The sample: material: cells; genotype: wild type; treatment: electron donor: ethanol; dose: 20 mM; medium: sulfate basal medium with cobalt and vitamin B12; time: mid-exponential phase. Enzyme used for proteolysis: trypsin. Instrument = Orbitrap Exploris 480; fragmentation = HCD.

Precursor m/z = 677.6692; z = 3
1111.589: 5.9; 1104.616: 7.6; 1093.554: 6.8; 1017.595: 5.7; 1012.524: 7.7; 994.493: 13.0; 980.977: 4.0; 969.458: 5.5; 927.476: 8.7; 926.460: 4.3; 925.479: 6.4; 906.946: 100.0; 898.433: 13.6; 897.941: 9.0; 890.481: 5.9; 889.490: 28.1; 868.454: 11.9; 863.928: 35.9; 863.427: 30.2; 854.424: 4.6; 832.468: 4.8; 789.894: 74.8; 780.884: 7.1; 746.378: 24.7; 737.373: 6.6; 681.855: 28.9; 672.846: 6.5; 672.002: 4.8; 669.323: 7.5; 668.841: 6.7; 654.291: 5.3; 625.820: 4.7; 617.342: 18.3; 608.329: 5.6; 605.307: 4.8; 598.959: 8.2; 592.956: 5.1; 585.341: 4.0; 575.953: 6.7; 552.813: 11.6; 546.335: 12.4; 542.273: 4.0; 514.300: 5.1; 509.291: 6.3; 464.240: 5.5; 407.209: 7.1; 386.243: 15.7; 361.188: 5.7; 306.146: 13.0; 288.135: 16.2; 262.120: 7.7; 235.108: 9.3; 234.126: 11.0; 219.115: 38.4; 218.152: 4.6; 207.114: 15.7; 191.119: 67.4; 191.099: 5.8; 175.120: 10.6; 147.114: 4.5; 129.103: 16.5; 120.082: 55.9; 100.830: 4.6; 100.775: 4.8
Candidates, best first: {"AFSFSEEESKGSQATAAKR": "near certain, 99%"}
Mods: none | Molecular formula: C86H135N25O32 | Calculated mass: 2029.9705 Da | Precursor mass error: +7.5 ppm | Intensity explained: 72% | Backbone bonds with an ion: 11 of 18 | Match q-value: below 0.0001 | Protein: Curli assembly protein CsgG (C3Y92_02600, A0A4P6HI52) | Position in protein: 22-40 | Precursor neutral mass: 2029.986 Da
Peak annotations:
immonium F 120.082
y1 175.120
a2 191.119
internal FS-CO 207.114
b2 219.115
internal FS 235.108
b3-H2O 288.135
b3 306.146
y10++ 509.291
y5 546.335
y11++ 552.813
y16+++ 575.953
y12-H2O++ 608.329
y13-H2O++ 672.846
y13++ 681.855
y14-H2O++ 737.373
y14++ 746.378
y15-H2O++ 780.884
y15++ 789.894
y8 832.468
y16-H2O++ 854.424
y16++ 863.427
y16++ M+1 863.928
y9 889.490
y17-H2O++ 897.941
y17-NH3++ 898.433
y17++ 906.946
y10 1017.595
y11 1104.616